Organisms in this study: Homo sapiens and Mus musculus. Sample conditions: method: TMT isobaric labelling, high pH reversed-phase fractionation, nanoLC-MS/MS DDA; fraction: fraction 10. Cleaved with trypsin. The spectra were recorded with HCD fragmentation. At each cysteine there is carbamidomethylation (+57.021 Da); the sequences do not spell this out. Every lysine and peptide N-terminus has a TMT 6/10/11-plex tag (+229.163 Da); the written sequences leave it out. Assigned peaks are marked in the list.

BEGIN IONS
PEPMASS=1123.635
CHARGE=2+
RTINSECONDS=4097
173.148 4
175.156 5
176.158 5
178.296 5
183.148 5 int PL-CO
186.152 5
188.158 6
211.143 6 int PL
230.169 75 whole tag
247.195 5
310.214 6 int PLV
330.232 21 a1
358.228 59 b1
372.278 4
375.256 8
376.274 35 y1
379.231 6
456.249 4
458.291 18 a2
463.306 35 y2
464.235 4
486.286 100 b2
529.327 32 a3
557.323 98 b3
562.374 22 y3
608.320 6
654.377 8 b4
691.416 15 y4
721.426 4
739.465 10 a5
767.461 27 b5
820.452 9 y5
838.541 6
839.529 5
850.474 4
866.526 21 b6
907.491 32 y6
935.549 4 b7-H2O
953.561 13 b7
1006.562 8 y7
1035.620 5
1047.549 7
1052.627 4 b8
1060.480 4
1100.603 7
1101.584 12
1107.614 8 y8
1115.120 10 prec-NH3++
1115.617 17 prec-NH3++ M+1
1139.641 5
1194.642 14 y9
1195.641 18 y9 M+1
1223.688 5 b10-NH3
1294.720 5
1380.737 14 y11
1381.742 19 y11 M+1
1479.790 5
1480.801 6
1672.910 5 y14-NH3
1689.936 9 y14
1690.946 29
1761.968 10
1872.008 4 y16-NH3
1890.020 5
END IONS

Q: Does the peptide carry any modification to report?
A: Modifications to report: none.

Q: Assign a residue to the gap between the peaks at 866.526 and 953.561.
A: The match is serine (S): gap 87.035, residue mass 87.032.

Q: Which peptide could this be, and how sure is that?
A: QQAPLVSVSTVSEEVSK
Conf.: firm, 99%